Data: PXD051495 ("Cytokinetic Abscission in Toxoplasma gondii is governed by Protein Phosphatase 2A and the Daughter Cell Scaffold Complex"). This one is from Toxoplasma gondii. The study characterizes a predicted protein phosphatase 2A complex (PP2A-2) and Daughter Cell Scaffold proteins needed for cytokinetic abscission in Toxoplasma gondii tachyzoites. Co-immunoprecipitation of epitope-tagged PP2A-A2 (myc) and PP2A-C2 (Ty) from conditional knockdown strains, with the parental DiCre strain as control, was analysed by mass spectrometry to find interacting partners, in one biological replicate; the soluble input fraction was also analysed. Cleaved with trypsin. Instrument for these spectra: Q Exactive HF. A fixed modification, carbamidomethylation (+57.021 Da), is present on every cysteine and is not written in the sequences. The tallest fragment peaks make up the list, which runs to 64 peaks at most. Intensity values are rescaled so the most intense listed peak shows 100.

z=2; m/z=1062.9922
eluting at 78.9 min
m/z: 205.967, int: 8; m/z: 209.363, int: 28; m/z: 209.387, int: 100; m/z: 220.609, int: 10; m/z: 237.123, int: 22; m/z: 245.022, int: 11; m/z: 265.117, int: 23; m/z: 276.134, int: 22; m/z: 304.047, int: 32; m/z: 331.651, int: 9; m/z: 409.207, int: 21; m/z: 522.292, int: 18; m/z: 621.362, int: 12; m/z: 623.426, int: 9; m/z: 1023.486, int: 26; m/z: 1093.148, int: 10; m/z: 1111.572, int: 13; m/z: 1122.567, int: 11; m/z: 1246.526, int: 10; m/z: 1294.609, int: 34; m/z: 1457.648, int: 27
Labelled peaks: 409.207 is y3 +FDK; 522.292 is y4 +L; 621.362 is y5 +V; 1023.486 is y9; 1122.567 is y10 +V; 1294.609 is y12 +GD; 265.117 is b2 +TY; 237.123 is a2
Ranked matches:
- TYFQQYGDVADSEVLFDK (highly likely, 90%)
Molecular formula: C97H137N21O33
Monoisotopic mass: 2123.9688 Da
Error: +0.5 ppm
Matched intensity: 37%
Bond coverage: 7 of 17
Protein's organism: Toxoplasma gondii
Neutral mass: 2123.970 Da